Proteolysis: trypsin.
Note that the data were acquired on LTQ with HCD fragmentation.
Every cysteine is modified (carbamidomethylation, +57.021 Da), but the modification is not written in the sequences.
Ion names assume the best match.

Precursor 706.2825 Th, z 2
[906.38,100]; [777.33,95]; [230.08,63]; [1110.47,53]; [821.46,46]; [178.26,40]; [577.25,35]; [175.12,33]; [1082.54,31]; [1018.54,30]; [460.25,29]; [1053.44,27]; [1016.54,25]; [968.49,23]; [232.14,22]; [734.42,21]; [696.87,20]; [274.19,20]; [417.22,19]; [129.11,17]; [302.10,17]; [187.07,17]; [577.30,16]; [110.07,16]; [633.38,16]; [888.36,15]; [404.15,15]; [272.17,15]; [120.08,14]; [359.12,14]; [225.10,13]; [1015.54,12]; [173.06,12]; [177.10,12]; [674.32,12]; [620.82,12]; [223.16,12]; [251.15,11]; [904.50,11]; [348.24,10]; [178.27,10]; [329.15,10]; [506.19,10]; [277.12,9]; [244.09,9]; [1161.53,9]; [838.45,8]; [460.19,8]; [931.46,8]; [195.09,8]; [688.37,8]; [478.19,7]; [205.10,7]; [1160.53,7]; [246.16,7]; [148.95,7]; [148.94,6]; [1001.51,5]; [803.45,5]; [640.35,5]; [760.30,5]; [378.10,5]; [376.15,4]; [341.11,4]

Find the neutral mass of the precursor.
The expression (m/z − 1.00728) × 2 evaluates to 1410.550 Da.

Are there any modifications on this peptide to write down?
No, none.

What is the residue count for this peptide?
Residue count: 13.

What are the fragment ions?
immonium F	120.08
b2	173.06
y1	175.12
y2	232.14
internal GEG	244.09
b3	302.10
b4-H2O	341.11
b4	359.12
y4	417.22
a5	478.19
b5	506.19
y5	577.25
y7-NH3	760.30
y7	777.33
y8-H2O	888.36
y8	906.38
y9	1053.44
y10	1110.47

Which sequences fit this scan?
DGEGFEAECGQGR
Confidence: very high, 99%

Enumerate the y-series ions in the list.
y1, y2, y4, y5, y7, y8, y9 and y10.

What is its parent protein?
Citrate lyase, beta subunit protein (citEch, Q2K2V5), residues 208 to 220.

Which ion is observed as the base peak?
The peak at m/z 906.38 comes from y8, that is, the last 8 residues (EAECGQGR), charge 1+.

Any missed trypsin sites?
Zero.